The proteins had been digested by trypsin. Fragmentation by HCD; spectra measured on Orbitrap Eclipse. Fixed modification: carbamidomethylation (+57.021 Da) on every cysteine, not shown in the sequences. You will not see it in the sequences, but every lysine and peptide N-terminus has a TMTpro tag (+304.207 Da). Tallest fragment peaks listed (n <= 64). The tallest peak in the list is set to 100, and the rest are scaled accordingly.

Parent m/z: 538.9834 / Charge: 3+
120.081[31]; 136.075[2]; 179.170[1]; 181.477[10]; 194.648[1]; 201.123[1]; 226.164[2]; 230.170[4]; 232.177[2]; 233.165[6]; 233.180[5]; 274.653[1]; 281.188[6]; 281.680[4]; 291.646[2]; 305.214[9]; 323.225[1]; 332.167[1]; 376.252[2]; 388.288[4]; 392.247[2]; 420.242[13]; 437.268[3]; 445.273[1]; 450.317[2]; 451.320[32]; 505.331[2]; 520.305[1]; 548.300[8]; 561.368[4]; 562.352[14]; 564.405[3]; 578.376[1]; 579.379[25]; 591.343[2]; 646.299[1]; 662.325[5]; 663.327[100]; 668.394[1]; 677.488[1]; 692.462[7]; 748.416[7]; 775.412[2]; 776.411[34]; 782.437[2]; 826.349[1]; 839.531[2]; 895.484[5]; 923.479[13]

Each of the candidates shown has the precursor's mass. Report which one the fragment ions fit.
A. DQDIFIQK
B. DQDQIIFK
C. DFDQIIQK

Answer: A, DQDIFIQK. Matched b and y ions by option: 10 for A, 5 for B and 6 for C.

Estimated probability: 0.99
Peak annotations: F immonium (120.081), y1 2+ (226.164), y2-NH3 2+ (281.680), whole tag (305.214), a1 (392.247), b1 (420.242), y1 (451.320), a2 (520.305), b2 (548.300), y2-H2O (561.368), y2-NH3 (562.352), y2 (579.379), b3-NH3 (646.299), b3 (663.327), y3 (692.462), a4 (748.416), b4 (776.411), y4 (839.531), a5 (895.484), b5 (923.479)